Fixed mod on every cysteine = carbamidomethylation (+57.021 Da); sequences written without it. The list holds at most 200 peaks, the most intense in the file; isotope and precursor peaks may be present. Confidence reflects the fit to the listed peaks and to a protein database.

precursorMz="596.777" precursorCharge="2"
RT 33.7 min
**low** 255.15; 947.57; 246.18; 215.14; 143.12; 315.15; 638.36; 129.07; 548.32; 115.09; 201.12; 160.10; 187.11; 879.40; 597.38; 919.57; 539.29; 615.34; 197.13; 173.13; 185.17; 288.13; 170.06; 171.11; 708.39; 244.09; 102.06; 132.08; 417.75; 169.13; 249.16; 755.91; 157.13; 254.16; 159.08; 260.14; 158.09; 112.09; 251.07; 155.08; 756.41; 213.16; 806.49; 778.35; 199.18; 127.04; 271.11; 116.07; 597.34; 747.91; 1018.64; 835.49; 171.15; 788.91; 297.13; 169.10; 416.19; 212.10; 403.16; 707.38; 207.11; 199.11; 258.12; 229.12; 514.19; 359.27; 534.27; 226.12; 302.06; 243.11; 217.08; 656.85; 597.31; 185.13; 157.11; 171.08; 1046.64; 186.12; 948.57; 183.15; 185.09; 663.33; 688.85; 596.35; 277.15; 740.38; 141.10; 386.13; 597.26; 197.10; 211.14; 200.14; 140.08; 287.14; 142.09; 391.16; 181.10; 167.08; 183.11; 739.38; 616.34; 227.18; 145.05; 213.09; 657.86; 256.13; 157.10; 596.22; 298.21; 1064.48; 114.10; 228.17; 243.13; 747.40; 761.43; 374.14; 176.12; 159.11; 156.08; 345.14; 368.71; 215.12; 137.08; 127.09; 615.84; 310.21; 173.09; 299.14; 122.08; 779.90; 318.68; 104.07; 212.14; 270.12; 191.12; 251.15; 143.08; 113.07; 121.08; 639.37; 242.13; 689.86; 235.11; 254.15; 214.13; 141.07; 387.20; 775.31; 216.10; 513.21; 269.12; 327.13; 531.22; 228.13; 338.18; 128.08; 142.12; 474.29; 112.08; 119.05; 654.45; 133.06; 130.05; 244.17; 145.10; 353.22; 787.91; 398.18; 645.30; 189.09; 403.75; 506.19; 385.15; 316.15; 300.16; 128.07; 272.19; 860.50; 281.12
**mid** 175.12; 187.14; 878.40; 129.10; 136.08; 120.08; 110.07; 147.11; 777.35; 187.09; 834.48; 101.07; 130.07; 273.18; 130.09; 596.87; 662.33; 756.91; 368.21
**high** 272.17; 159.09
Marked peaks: [(175.12, "y1 +R"), (272.17, "y2 +P"), (387.20, "y3 +D"), (534.27, "y4 +F"), (662.33, "y5 +Q"), (777.35, "y6 +D"), (878.40, "y7 +T"), (1064.48, "y8 +W"), (129.07, "b2 +GA"), (315.15, "b3 +W"), (416.19, "b4 +T"), (531.22, "b5 +D"), (157.11, "y1-H2O"), (158.09, "y1-NH3"), (254.16, "y2-H2O"), (255.15, "y2-NH3"), (645.30, "y5-NH3"), (297.13, "b3-H2O"), (398.18, "b4-H2O"), (513.21, "b5-H2O"), (101.07, "a2"), (185.09, "int. DP-CO"), (189.09, "int. TD-CO"), (213.09, "int. DP"), (216.10, "int. DQ-CO"), (217.08, "int. TD"), (244.09, "int. DQ"), (258.12, "int. AW"), (260.14, "int. WT-CO"), (270.12, "int. WT-H2O"), (288.13, "int. WT"), (327.13, "int. TDQ-H2O"), (345.14, "int. TDQ"), (385.15, "int. WTD-H2O"), (391.16, "int. DQF"), (403.16, "int. WTD"), (506.19, "int. DQFD"), (112.09, "imm(R-NH3)"), (120.08, "imm(F)"), (159.09, "imm(W)"), (121.08, "imm(F) iso1"), (160.10, "imm(W) iso1"), (176.12, "y1 iso1"), (273.18, "y2 iso1"), (316.15, "b3 iso1"), (663.33, "y5 iso1"), (778.35, "y6 iso1"), (879.40, "y7 iso1")]
Match: GAWTDQFDPR, 99%
PTMs: none; Molecular formula: C53H73N15O17; Intensity explained: 48%; Bonds covered: 8 of 9; Precursor neutral mass: 1191.539 Da

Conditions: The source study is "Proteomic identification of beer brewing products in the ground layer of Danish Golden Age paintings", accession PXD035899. The sample: material: painting ground layer (canvas). Digested with trypsin. Mass spectrometer: Q Exactive HF. Fragmentation method: HCD.